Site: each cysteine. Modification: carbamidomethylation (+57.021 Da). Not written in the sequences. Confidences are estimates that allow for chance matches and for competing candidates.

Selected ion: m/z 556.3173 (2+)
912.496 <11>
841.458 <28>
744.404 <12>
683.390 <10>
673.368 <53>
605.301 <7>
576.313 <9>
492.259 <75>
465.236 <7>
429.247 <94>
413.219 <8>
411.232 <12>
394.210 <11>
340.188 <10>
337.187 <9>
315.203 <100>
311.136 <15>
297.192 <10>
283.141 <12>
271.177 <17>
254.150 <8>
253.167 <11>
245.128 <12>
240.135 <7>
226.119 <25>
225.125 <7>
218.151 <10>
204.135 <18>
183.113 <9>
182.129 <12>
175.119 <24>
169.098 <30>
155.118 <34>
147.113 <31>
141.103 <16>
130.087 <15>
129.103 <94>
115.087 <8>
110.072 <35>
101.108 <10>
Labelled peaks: y8 841.458; y1 175.119; b3 271.177; b2-H2O 182.129; y9 912.496; b3-H2O 253.167; a1 101.108; b2-NH3 183.113; b3-NH3 254.150
Peptide: KAASTAPPGRR
Confidence: 90%
Formula: C46H82N18O14 | Error: -5.2 ppm | Matched intensity: 14% | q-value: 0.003 | From protein: Uncharacterized protein (NCU16948, V5IL85) | Location: 54-64 | Observed mass: 1110.620 Da | Order taken from the database: K1-A2, S4-R10

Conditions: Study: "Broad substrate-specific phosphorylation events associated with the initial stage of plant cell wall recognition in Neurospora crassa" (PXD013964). The sample analysed here came from Neurospora crassa. Mycelia lysed, reduced, alkylated, trypsin digested, C18 desalted; 200 µg peptides enriched for phosphopeptides by Fe3+-NTA IMAC; label-free LC-MS/MS on Q Exactive (HF) for global and phospho-proteome. The sample: strain: FGSC 2489; genotype: wild type; medium: Vogel's salts, pre-grown on 2% sucrose; treatment: cellobiose; dose: 0.5%; time: 2 minute. The enzyme used for digestion was trypsin.